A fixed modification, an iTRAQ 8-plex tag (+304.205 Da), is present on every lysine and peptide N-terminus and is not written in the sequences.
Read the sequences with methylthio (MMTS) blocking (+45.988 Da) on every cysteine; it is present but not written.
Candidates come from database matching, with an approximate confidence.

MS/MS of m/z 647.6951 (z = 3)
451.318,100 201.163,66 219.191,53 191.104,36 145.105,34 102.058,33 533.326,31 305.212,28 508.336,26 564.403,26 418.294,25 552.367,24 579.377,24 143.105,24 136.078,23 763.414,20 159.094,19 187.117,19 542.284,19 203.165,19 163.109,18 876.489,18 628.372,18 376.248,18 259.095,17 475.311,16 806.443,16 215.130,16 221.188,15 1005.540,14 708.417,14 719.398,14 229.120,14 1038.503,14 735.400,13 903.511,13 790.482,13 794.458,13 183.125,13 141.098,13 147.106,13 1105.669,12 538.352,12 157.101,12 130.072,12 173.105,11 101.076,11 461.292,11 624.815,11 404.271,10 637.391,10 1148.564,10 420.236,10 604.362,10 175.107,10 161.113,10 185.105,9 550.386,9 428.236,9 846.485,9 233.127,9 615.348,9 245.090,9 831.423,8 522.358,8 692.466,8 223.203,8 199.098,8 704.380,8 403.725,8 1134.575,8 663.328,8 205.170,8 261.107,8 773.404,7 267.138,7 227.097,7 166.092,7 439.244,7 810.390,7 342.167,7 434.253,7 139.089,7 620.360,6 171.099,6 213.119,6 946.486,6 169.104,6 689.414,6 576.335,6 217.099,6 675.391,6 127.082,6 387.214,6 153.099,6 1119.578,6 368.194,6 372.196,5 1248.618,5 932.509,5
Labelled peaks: intact tag at 305.21; b1 at 376.25; y1 at 451.32; b2 at 475.31; y2 at 508.34; y3-NH3 at 620.36; y3 at 637.39; y4 at 708.42; b4 at 735.40; b5 at 806.44; b7 at 1005.54; b8 at 1134.58
Possible sequences:
1. AVMQ(deam)AAQEVAEGK - highly likely, 95%
Mods: deamidation on Q4 | Molecular formula: C69[13C]14H141N21[15N]2O27S | Monoisotopic mass: 1940.0498 Da | Precursor mass error: +7.0 ppm | Intensity explained: 19% | Bonds covered: 10 of 12 | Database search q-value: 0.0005

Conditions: Organisms in this study: Lupinus albus and Lupinus mutabilis. The sample: material: embryonic axes; time: 96 h in vitro culture; medium: Heller medium. Digested with trypsin. The peptides were measured on Q Exactive.